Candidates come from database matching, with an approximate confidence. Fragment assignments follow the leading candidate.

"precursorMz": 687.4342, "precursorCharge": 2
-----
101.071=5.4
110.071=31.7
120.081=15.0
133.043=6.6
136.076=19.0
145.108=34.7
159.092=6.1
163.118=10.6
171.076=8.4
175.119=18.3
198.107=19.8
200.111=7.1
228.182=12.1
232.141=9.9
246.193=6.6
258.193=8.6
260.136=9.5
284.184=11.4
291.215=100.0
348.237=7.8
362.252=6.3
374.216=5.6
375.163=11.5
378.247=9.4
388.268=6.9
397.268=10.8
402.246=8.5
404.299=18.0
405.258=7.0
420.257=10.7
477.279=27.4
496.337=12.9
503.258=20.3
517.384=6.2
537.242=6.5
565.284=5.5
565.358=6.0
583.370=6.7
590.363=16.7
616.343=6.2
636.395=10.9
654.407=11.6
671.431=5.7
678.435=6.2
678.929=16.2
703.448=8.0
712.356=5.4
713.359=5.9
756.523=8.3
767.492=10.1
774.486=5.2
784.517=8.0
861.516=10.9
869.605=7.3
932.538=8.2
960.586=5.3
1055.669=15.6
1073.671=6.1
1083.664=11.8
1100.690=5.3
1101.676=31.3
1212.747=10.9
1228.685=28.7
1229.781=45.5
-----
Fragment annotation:
291.215  y1
420.257  y2
477.279  y3
590.363  y4
703.448  y5
774.486  y6
861.516  y7
960.586  y8
1073.671  y9
671.431  b5
784.517  b6
1083.664  b9
402.246  y2-H2O
397.268  b2-NH3
496.337  b3-NH3
583.370  b4-NH3
654.407  b5-NH3
767.492  b6-NH3
756.523  a6
1055.669  a9
678.435  prec-H2O++
678.929  prec-NH3++
145.108  tag ion
Rank 1: (itraq4)-RLVSALLGEK(itraq4)
P(correct): 90%
Alternatives: none
Modifications: an iTRAQ 4-plex tag on the N-terminus and an iTRAQ 4-plex tag on K10 | Elemental formula: C56[13C]6H112N16[15N]2O16 | Matched intensity: 42% | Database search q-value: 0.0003 | Order not shown by the fragments: none

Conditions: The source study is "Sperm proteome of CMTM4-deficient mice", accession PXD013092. The sample is from Mus musculus. enzyme=trypsin. MS used: Q Exactive.